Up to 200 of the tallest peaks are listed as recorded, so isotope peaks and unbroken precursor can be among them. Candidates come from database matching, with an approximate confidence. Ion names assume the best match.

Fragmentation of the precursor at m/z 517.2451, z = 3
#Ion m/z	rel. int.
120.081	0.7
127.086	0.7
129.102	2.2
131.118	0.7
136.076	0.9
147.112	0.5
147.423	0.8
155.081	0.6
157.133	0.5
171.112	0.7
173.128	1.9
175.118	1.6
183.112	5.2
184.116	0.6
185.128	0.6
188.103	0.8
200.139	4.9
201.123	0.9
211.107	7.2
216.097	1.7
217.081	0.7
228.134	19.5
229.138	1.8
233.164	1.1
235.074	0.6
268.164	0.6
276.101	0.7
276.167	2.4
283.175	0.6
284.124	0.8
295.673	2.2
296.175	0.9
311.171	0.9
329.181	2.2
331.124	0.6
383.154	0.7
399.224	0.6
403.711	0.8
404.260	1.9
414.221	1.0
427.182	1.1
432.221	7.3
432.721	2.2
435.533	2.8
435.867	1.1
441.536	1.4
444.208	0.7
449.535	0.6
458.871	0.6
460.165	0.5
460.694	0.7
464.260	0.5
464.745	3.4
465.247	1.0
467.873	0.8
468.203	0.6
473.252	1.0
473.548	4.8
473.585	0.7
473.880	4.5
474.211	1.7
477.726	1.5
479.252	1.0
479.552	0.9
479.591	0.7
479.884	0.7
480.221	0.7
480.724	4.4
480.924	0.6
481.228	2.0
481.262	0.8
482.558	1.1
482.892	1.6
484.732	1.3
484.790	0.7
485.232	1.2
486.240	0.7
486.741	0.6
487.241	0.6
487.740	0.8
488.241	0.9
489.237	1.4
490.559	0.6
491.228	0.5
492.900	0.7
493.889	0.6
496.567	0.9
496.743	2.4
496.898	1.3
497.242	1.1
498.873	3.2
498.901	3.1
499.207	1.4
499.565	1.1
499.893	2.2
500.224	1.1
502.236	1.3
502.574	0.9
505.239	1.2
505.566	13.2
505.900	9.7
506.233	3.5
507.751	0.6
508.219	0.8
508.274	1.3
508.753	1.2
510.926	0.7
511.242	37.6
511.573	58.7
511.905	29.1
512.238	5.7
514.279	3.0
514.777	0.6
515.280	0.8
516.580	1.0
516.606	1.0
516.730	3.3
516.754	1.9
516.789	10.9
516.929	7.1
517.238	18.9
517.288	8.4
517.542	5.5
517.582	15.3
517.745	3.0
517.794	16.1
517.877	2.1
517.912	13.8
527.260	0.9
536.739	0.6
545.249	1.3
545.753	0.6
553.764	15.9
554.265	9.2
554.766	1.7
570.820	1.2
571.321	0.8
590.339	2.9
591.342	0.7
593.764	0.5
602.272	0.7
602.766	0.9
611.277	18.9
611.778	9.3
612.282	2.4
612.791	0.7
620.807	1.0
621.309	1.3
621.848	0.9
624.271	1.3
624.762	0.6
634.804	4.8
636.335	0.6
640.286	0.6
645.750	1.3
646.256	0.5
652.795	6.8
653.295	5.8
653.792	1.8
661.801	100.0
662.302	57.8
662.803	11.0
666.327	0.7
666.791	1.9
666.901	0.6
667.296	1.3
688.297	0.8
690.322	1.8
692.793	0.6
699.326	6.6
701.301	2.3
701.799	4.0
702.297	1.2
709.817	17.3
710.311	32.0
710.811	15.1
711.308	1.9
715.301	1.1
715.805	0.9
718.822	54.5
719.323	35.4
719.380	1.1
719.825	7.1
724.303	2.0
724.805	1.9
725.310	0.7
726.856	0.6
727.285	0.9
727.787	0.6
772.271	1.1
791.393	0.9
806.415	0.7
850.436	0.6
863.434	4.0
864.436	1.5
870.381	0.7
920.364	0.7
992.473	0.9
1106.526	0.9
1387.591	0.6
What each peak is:
| m/z | ion |
|---|---|
| 175.118 | y1+ |
| 276.167 | y2+ |
| 404.260 | y3+ |
| 590.339 | y4+ |
| 295.673 | y4++ |
| 719.380 | y5+ |
| 806.415 | y6+ |
| 403.711 | y6++ |
| 863.434 | y7+ |
| 432.221 | y7++ |
| 992.473 | y8+ |
| 496.743 | y8++ |
| 1106.526 | y9+ |
| 553.764 | y9++ |
| 611.277 | y10++ |
| 661.801 | y11++ |
| 441.536 | y11+++ |
| 718.822 | y12++ |
| 479.552 | y12+++ |
| 228.134 | b2+ |
| 329.181 | b3+ |
| 444.208 | b4+ |
| 487.740 | y8-H2O++ |
| 545.249 | y9-NH3++ |
| 602.272 | y10-H2O++ |
| 602.766 | y10-NH3++ |
| 652.795 | y11-H2O++ |
| 709.817 | y12-H2O++ |
| 710.311 | y12-NH3++ |
| 211.107 | b2-NH3+ |
| 311.171 | b3-H2O+ |
| 427.182 | b4-NH3+ |
| 727.285 | b7-NH3+ |
| 200.139 | a2+ |
| 511.242 | p-H2O+++ |
| 511.573 | p-NH3+++ |
| 188.103 | int. NT-CO |
| 216.097 | int. NT |
| 217.081 | int. TD |
| 331.124 | int. NTD |
| 460.165 | int. TDNE |
| 229.138 | b2+ isotope |
| 296.175 | y4++ isotope |
| 432.721 | y7++ isotope |
| 479.884 | y12+++ isotope |
| 480.221 | y12+++ 2nd isotope |
| 488.241 | y8-H2O++ isotope |
| 497.242 | y8++ isotope |
| 511.905 | p-NH3+++ isotope |
| 512.238 | p-NH3+++ 2nd isotope |
| 545.753 | y9-NH3++ isotope |
| 554.265 | y9++ isotope |
| 554.766 | y9++ 2nd isotope |
| 591.342 | y4+ isotope |
| 611.778 | y10++ isotope |
| 612.282 | y10++ 2nd isotope |
| 653.295 | y11-H2O++ isotope |
| 653.792 | y11-H2O++ 2nd isotope |
| 662.302 | y11++ isotope |
| 662.803 | y11++ 2nd isotope |
| 710.811 | y12-NH3++ isotope |
| 711.308 | y12-NH3++ 2nd isotope |
| 719.323 | y12++ isotope |
| 719.825 | y12++ 2nd isotope |
| 864.436 | y7+ isotope |
Peptide call: LNTDNEGSEWKTR
How sure: 99%
Other contenders: none
Mods: none
Monoisotopic mass: 1548.7168 Da
Share of listed intensity explained: 69%
Observed mass: 1548.713 Da

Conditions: Sample conditions: run type: standard. The experiment used HCD for fragmentation. No biological sample was used; the peptides were synthesised.